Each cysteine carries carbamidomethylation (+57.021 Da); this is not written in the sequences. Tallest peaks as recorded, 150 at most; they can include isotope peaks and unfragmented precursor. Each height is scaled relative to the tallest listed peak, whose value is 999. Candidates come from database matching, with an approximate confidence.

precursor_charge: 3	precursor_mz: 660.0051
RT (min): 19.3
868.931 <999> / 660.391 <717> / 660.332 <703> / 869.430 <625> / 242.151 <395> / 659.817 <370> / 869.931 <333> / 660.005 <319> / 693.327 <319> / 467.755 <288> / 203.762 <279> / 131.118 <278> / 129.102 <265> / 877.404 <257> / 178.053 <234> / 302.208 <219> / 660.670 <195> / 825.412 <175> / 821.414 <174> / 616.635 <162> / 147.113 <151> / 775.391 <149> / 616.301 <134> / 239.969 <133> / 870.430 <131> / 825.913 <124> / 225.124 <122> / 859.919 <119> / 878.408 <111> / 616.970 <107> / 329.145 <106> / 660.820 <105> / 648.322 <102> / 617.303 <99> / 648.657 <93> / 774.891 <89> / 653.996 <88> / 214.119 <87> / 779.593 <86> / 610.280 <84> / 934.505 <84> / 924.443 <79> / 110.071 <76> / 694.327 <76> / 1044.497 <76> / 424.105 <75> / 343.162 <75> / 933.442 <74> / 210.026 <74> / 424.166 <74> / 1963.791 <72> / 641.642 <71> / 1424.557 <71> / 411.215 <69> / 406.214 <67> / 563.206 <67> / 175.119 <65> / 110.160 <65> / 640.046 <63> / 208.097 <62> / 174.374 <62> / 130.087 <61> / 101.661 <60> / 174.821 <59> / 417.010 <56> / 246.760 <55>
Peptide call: LQSTGNKAEDIKGTECVK
P(correct): 90%
Alternative assignments: nothing close
PTMs: only the fixed ones
Monoisotopic mass: 1976.9837 Da
Precursor error: +4.9 ppm
Backbone bonds with an ion: 8 of 17
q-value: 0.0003
Measured neutral mass: 1976.993 Da
Order not shown by the fragments: L1-Q2, G5-D10, G13-E15, C16-V17
Labelled peaks: y1-H2O at 129.102; y1-NH3 at 130.087; y1 at 147.113; b2-NH3 at 225.124; b2 at 242.151; y3 at 406.214; y7++ at 411.215; y8++ at 467.755; y11-H2O++ at 616.301; precursor-H2O+++ at 653.996; precursor+++ at 660.005; y6 at 693.327; y6 13C at 694.327; y14++ at 774.891; y14++ 13C at 775.391; y7 at 821.414; y15++ at 825.412; y15++ 13C at 825.913; y16-H2O++ at 859.919; y16++ at 868.931; y16++ 13C at 869.430; y16++ 13C2 at 869.931; y16++ 13C3 at 870.430; y17-NH3++ at 924.443; y8 at 934.505; b10 at 1044.497

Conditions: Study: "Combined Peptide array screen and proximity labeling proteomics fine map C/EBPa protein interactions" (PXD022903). Sampled organism(s): Homo sapiens. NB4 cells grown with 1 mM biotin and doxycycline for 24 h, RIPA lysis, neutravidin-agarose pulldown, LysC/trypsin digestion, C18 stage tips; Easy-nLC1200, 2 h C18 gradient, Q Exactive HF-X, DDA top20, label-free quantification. The digesting enzyme was trypsin. Fragmentation | HCD.